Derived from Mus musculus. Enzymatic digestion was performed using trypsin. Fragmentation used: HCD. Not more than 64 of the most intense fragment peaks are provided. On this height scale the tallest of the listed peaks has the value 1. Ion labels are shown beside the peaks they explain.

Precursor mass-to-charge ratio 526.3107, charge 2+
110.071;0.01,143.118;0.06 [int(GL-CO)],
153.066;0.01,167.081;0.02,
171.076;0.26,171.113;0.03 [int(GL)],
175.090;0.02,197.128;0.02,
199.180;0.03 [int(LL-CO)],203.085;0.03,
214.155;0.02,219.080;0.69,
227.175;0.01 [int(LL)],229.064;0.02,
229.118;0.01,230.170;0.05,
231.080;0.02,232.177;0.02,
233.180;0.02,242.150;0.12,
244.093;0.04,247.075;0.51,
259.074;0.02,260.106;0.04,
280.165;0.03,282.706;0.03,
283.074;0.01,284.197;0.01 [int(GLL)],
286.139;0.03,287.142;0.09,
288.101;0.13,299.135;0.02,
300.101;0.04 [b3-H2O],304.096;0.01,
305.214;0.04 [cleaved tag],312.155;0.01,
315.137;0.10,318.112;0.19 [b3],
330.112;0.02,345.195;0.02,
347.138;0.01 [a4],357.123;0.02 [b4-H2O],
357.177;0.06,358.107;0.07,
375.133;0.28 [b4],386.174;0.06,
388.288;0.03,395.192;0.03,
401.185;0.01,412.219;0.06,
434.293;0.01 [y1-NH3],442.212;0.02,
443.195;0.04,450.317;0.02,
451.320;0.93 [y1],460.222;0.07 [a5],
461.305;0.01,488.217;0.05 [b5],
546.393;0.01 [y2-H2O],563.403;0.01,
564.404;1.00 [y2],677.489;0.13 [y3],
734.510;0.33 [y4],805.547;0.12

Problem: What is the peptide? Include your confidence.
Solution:
1. [Acetyl]-MSGGLLK[TMTpro] | fairly confident

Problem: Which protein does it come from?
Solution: Nuclear cap-binding protein subunit 2 (Ncbp2, Q9CQ49), residues 1 to 7.

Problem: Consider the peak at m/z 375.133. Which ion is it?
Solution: Ion: b4. m/z: 375.133. Corresponds to the first 4 residues (MSGG), charge 1+.